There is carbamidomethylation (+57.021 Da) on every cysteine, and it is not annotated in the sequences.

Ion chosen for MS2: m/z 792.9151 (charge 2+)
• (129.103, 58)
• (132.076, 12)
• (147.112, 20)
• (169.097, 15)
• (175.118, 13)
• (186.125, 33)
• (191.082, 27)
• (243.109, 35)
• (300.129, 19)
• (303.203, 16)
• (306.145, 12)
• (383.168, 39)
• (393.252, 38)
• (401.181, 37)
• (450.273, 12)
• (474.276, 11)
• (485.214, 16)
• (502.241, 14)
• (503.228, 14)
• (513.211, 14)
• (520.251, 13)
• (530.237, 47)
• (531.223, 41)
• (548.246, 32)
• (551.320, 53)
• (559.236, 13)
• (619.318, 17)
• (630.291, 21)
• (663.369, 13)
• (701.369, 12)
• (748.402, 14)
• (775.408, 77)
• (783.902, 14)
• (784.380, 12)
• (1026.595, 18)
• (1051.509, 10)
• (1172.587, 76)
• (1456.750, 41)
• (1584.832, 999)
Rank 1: KADEDHLLETTGKK
Match confidence: fairly high, 90%
Modifications: none | Calculated monoisotopic mass: 1583.8155 Da | Precursor mass error: +0.1 ppm | Bond coverage: 4 of 13 | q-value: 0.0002 | Measured neutral mass: 1583.816 Da
Peak labels: y1-H2O at 129.103; y1 at 147.112; b5 at 559.236; y6 at 663.369; y9 at 1026.595; b9 at 1051.509; prec at 1584.832

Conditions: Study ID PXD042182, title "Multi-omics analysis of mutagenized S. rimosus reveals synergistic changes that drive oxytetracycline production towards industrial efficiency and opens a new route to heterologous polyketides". Species: Streptomyces rimosus subsp. rimosus. Recorded for this sample: material: cells. Enzymatic digestion was performed using trypsin. The mass spectrometer used for acquisition was Q Exactive HF. Where isotope peaks gave a fragment's charge, it was converted to its singly charged m/z.